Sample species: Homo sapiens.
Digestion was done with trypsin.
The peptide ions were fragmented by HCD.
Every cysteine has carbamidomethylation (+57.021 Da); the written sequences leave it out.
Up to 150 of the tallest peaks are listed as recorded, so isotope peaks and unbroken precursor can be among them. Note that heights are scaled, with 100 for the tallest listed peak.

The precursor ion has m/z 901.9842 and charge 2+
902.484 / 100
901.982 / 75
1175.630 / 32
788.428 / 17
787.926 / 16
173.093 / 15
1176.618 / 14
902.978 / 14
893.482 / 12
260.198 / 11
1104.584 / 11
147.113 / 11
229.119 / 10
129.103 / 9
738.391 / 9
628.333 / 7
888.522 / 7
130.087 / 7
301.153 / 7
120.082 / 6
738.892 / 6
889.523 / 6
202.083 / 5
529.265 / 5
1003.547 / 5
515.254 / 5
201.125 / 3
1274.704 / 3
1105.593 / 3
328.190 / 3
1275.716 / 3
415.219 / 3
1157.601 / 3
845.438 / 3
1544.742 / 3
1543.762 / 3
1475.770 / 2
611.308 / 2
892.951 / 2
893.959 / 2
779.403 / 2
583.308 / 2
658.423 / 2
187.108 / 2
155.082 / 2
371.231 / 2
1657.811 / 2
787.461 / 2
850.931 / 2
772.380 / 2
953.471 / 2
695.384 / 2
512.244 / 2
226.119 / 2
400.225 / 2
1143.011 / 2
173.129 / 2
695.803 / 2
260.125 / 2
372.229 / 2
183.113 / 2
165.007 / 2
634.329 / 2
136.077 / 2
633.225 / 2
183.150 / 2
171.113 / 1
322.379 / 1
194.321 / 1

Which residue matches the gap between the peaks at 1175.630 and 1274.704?
Observed 99.074, residue mass 99.068, matched to valine (V).

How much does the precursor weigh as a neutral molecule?
The neutral mass is 1801.954 Da, from (m/z − 1.00728) × 2.

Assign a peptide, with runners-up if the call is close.
LDVSNVATDTERLELK
Est. probability: 99%

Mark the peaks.
147.113 is y1; 260.198 is y2; 658.423 is y5; 787.461 is y6; 888.522 is y7; 1003.547 is y8; 1104.584 is y9; 1175.630 is y10; 1274.704 is y11; 1475.770 is y13; 738.391 is y13++; 787.926 is y14++; 845.438 is y15++; 229.119 is b2; 328.190 is b3; 415.219 is b4; 529.265 is b5; 628.333 is b6; 1543.762 is b14; 772.380 is b14++; 129.103 is y1-H2O; 130.087 is y1-NH3; 371.231 is y3-H2O; 1157.601 is y10-H2O; 779.403 is y14-NH3++; 512.244 is b5-NH3; 611.308 is b6-NH3; 201.125 is a2; 893.482 is precursor-NH3++; 901.982 is precursor++; 155.082 is internal AT-H2O; 171.113 is internal VA; 173.093 is internal AT; 187.108 is internal VS; 202.083 is internal SN; 301.153 is internal VSN; 738.892 is y13++ 13C; 788.428 is y14++ 13C; 889.523 is y7 13C; 902.484 is precursor++ 13C; 902.978 is precursor++ 13C2; 1105.593 is y9 13C; 1275.716 is y11 13C

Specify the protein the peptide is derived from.
Lipopolysaccharide-responsive and beige-like anchor protein (LRBA, P50851), residues 1244 to 1259.

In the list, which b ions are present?
b2, b3, b4, b5, b6 and b14.